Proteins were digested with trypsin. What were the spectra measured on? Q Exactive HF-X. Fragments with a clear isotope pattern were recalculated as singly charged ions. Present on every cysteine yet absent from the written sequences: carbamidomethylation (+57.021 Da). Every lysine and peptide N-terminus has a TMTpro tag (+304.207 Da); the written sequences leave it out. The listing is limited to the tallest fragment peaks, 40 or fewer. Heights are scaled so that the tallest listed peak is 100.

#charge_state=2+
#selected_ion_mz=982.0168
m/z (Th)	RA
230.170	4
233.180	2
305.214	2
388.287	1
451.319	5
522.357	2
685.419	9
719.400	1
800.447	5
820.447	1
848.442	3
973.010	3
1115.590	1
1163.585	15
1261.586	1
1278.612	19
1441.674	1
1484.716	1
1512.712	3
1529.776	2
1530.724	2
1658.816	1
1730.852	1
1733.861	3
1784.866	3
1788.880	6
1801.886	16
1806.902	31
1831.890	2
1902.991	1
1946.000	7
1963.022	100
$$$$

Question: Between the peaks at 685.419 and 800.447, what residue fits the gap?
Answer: Taking the difference yields 115.028, in agreement with aspartate (D), residue mass 115.027.

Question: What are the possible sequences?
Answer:
1) EREESLDDYAK (0.99)

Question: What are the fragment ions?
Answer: 1963.022 [parent] | 1278.612 [b8] | 1163.585 [b7] | 685.419 [y3] | 800.447 [y4] | 451.319 [y1] | 848.442 [b4] | 1512.712 [b10] | 973.010 [parent-H2O 2+] | 522.357 [y2] | 305.214 [whole tag] | 1529.776 [y10] | 1441.674 [b9] | 1484.716 [a10] | 1115.590 [y7] | 1261.586 [b8-NH3] | 820.447 [a4] | 719.400 [b3]

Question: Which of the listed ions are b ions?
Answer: b3, b4, b7, b8, b9 and b10.

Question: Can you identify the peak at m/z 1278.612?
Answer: Ion: b8. m/z: 1278.612. Corresponds to the first 8 residues (EREESLDD), charge 1+.

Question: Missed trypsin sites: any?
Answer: 1 found, after R2.